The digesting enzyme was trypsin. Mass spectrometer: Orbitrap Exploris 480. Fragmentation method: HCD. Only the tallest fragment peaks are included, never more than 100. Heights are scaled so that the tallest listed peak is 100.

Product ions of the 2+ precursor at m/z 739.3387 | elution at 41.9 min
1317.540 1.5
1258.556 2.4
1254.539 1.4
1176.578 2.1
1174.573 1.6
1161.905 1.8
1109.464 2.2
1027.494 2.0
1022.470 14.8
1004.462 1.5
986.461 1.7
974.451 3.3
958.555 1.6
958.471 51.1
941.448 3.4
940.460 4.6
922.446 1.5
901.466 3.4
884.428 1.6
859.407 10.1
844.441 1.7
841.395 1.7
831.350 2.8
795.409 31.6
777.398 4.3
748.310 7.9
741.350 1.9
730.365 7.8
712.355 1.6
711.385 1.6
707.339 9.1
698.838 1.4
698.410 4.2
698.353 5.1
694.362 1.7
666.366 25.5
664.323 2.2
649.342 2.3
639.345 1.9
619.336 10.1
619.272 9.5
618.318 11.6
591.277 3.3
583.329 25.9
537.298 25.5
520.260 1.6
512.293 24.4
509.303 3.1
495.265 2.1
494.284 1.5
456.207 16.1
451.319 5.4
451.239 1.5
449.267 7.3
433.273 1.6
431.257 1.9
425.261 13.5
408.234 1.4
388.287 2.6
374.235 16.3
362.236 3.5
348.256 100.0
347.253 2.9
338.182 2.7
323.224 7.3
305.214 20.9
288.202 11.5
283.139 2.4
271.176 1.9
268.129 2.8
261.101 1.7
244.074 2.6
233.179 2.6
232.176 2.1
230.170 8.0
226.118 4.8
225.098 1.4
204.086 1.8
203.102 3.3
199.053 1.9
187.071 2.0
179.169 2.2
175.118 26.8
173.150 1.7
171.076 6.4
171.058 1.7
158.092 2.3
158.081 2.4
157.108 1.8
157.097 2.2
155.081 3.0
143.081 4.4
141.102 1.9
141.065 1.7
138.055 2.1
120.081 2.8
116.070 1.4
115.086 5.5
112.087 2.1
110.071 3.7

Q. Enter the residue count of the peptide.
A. 9 amino acid residues.

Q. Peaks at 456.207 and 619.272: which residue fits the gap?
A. A difference of 163.065 is observed; it matches tyrosine (Y), residue mass 163.063.

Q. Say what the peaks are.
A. 110.07 [immonium H], 112.09 [immonium R-NH3], 157.11 [y1-H2O], 158.09 [y1-NH3], 175.12 [y1], 271.18 [y2-NH3], 288.20 [y2], 305.21 [cleaved tag], 338.18 [int(SHL)], 408.23 [y3-NH3], 425.26 [y3], 456.21 [b1], 494.28 [y4-H2O], 495.27 [y4-NH3], 512.29 [y4], 583.33 [y5], 591.28 [a2], 619.27 [b2], 666.37 [y6-CH4SO], 707.34 [precursor-CH4SO 2+], 712.36 [y6-H2O], 730.37 [y6], 748.31 [b3], 795.41 [y7-CH4SO], 831.35 [b4-CH4SO], 841.40 [y7-H2O], 859.41 [y7], 958.47 [y8-CH4SO], 1004.46 [y8-H2O], 1022.47 [y8]

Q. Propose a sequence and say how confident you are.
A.
1) (tmtpro)-C(triox)YEM(ox)ASHLR: very likely

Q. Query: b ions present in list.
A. b1, b2 and b3.

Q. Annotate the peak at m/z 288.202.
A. Assignment for m/z 288.202: y2, i.e. the last 2 residues (LR), charge 1+.

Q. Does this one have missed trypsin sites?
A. None were missed.

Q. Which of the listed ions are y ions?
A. y1, y2, y3, y4, y5, y6, y7 and y8.